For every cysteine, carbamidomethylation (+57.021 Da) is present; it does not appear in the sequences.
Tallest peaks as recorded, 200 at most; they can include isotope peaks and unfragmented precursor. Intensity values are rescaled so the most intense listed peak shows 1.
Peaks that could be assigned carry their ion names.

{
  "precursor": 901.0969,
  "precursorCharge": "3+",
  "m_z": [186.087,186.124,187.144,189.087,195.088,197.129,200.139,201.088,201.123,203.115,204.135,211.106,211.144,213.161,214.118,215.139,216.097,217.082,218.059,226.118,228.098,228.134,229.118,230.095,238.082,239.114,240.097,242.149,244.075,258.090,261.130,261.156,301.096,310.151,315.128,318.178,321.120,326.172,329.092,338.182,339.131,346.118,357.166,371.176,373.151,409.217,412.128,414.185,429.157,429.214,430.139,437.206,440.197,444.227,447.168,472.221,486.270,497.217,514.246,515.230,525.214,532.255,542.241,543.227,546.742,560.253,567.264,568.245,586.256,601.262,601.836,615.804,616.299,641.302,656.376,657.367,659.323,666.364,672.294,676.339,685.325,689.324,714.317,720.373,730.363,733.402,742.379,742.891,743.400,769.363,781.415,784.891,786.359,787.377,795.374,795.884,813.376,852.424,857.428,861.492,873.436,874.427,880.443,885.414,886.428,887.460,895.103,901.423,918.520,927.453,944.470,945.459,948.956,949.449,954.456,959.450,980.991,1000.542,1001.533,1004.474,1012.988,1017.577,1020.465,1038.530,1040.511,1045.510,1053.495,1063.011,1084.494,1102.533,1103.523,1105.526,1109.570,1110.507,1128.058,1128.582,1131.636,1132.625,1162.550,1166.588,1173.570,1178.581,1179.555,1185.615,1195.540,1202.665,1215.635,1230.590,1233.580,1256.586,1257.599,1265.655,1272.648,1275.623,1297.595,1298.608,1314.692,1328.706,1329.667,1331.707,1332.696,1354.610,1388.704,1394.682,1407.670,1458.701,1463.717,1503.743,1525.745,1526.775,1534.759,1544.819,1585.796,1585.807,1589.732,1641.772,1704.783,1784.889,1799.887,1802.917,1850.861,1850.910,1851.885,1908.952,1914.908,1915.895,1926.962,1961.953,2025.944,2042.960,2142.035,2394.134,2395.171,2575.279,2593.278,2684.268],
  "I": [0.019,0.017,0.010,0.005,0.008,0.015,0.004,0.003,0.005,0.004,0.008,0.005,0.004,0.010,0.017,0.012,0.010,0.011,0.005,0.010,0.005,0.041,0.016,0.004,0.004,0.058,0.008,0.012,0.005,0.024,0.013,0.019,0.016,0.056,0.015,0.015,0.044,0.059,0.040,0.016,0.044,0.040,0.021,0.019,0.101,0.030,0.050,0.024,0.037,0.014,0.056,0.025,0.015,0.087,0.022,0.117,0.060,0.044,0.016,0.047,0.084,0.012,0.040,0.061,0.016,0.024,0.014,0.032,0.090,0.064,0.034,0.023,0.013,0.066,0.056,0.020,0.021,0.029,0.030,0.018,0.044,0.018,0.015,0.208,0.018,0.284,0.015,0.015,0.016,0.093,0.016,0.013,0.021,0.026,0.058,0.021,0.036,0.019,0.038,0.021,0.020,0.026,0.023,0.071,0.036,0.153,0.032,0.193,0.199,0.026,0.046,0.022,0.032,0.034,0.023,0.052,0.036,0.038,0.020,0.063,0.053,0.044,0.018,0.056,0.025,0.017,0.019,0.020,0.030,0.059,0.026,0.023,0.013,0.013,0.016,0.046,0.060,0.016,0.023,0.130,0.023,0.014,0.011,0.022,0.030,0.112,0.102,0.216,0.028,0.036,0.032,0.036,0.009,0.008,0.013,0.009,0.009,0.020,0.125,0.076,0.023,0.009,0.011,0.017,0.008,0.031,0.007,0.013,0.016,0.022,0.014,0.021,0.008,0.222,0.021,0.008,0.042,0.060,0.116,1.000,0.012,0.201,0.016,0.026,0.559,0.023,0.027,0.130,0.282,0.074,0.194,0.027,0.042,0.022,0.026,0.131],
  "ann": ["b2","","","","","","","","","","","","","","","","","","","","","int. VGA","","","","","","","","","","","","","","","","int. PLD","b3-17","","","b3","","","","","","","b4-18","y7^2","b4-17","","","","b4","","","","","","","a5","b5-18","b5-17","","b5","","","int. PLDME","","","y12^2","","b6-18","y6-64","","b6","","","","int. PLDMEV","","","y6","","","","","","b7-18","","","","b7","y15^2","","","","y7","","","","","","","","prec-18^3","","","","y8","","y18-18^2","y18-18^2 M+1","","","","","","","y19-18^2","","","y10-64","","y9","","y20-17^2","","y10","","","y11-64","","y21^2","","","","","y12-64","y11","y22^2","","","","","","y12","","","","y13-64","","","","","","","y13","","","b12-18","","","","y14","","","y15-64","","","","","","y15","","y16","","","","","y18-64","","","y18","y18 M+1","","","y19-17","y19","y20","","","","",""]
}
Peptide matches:
1. QGCTIVQPLDMEVGAGTSHPM[Oxidation]TSLR, probability 99%
Modifications: oxidation on M21 | Elemental formula: C111H185N33O39S3 | Precursor error: +0.7 ppm | Share of listed intensity explained: 37% | Backbone bonds with an ion: 17 of 24 | Protein match: Glycine--tRNA ligase alpha subunit (glyQ, A0A144S3Z5) | Neutral mass: 2700.269 Da | Order not shown by the fragments: Q1-G2, P8-L9, P20-R25

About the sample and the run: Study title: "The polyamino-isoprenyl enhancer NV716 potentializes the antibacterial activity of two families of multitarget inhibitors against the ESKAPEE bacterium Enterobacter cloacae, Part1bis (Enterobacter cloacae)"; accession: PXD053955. Derived from Enterobacter cloacae. Sample conditions: strain: ATCC 23355; material: cell lysate; extract: streptavidin enrichment of click-labelled proteins. Protease: trypsin. The peptides were measured on Q Exactive Plus. The peak lists were processed by MaxQuant, which moves fragments of known charge to their 1+ m/z.